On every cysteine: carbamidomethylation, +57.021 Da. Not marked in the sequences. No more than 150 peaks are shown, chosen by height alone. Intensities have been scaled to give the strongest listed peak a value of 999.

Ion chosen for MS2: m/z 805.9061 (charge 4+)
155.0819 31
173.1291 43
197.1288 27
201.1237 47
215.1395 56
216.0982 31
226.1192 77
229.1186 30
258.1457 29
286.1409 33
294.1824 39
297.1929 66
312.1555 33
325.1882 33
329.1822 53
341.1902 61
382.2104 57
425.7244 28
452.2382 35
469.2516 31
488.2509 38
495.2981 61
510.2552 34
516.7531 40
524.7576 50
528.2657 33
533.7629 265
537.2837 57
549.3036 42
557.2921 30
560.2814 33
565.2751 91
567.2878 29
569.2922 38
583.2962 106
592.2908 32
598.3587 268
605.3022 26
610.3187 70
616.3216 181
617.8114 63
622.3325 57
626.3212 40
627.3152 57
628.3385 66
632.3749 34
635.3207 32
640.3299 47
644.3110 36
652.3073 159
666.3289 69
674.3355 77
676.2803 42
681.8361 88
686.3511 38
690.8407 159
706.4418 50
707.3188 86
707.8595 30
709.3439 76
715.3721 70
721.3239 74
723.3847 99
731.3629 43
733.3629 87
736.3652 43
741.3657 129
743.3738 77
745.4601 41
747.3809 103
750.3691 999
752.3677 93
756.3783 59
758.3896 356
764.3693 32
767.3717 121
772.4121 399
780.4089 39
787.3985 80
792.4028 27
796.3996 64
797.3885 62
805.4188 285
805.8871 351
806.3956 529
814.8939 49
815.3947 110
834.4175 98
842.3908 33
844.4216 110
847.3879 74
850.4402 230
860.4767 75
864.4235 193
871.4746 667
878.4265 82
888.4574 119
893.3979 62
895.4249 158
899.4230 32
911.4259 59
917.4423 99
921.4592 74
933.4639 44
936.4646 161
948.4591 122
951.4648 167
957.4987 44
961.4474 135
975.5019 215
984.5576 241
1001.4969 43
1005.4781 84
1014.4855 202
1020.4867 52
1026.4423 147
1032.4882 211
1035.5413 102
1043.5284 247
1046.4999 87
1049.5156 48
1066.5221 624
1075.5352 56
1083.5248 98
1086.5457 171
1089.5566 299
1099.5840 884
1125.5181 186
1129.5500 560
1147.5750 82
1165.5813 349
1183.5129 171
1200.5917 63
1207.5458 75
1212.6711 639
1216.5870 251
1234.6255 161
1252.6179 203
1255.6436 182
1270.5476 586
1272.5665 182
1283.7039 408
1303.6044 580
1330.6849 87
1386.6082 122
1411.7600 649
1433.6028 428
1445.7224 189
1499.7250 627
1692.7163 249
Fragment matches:
- 294.1824: y2
- 537.2837: y4
- 666.3289: y5
- 767.3717: y6
- 895.4249: y7
- 1032.4882: y8
- 516.7531: y8(2+)
- 1129.5500: y9
- 565.2751: y9(2+)
- 1216.5870: y10
- 1303.6044: y11
- 652.3073: y11(2+)
- 1499.7250: y13
- 750.3691: y13(2+)
- 814.8939: y14(2+)
- 864.4235: y15(2+)
- 622.3325: b5
- 850.4402: b7
- 425.7244: b7(2+)
- 1066.5221: b9
- 533.7629: b9(2+)
- 1165.5813: b10
- 583.2962: b10(2+)
- 1252.6179: b11
- 690.8407: b12(2+)
- 747.3809: b13(2+)
- 1014.4855: y8-18
- 741.3657: y13-18(2+)
- 605.3022: b5-17
- 733.3629: b6-18
- 524.7576: b9-18(2+)
- 1147.5750: b10-18
- 617.8114: b11-18(2+)
- 681.8361: b12-18(2+)
- 1086.5457: b20-17(2+)
- 329.1822: SQL internal
Possible identities:
1) KHLDQEVTDVSQLVEPVSSPHQTEGWFK - 99%
PTMs: none | Precursor error: +3.6 ppm | Bond coverage: 18 of 27 | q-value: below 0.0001 | From protein: Putative ubiquinol cytochrome c oxidoreductase (BN1205_011400, V4ZBR1) | Protein positions: 203-230 | Precursor neutral mass: 3219.595 Da

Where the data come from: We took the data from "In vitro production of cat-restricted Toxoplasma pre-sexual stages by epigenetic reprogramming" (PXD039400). Organisms in this study: Homo sapiens and Toxoplasma gondii RH. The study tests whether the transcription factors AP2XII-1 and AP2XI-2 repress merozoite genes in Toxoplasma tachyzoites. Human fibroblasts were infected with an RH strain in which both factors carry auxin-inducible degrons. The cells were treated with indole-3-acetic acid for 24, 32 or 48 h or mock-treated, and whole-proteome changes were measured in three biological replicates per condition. Conditions of this sample: strain: RH AP2XII-1 mAID / AP2XI-2 mAID; material: infected human foreskin fibroblast cells; genotype: AP2XII-1 and AP2XI-2 conditional double knockdown (auxin-inducible degron); treatment: indole-3-acetic acid (AP2 depletion); time: 48 h; medium: DMEM with 10% fetal bovine serum. Protease for the digest: trypsin. Instrument of acquisition: Q Exactive HF.